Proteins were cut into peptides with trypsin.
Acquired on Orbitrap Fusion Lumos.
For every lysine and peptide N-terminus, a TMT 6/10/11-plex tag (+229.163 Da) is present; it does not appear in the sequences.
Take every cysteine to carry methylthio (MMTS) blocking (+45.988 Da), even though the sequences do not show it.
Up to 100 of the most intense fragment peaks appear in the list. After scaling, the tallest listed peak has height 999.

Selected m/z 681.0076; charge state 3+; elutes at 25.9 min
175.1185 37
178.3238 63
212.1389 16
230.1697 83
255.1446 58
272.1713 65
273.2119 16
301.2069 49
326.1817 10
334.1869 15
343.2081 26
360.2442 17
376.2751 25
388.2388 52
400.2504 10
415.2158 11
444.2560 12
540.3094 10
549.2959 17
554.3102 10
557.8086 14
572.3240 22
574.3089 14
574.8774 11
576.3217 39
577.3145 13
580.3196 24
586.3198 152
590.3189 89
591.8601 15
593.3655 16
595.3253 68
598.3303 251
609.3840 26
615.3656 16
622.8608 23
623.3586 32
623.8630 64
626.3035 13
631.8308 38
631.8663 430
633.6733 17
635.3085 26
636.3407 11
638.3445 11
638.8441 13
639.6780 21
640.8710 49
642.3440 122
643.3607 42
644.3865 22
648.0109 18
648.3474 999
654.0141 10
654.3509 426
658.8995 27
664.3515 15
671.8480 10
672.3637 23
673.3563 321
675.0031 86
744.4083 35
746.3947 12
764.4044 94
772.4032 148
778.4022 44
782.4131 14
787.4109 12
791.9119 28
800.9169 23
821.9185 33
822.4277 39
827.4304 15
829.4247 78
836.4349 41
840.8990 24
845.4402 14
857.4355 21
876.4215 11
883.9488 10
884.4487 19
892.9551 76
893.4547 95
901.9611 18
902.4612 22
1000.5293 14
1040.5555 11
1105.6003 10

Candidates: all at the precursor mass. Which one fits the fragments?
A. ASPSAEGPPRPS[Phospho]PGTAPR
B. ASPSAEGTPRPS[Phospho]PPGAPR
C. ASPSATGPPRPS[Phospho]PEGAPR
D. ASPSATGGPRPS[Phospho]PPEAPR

A
Counting the matched b and y ions gives 14 for A, 10 for B, 9 for C and 8 for D.

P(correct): 99%
Fragment annotation: 175.1185 = y1+; 230.1697 = tag ion; 255.1446 = y2-NH3+; 272.1713 = y2+; 273.2119 = a1+; 301.2069 = b1+; 326.1817 = y3-NH3+; 343.2081 = y3+; 360.2442 = a2+; 388.2388 = b2+; 444.2560 = y4+; 554.3102 = b4-H2O+; 557.8086 = y11-H3PO4++; 572.3240 = b4+; 580.3196 = y6-H2O+; 586.3198 = y12-H3PO4++; 590.3189 = b10++; 598.3303 = y6+; 615.3656 = a5+; 626.3035 = y12-H2O++; 635.3085 = y12++; 638.8441 = b11++; 643.3607 = b5+; 648.3474 = parent-H3PO4+++; 673.3563 = b12-H3PO4++; 675.0031 = parent-H2O+++; 744.4083 = a6+; 764.4044 = y8-H3PO4+; 772.4032 = b6+; 778.4022 = y16-H3PO4++; 800.9169 = b15-H3PO4++; 821.9185 = y17-H3PO4++; 822.4277 = y17-H3PO4++ isotope; 829.4247 = b7+; 836.4349 = b16-H3PO4++; 840.8990 = b15-H2O++; 876.4215 = b16-H2O++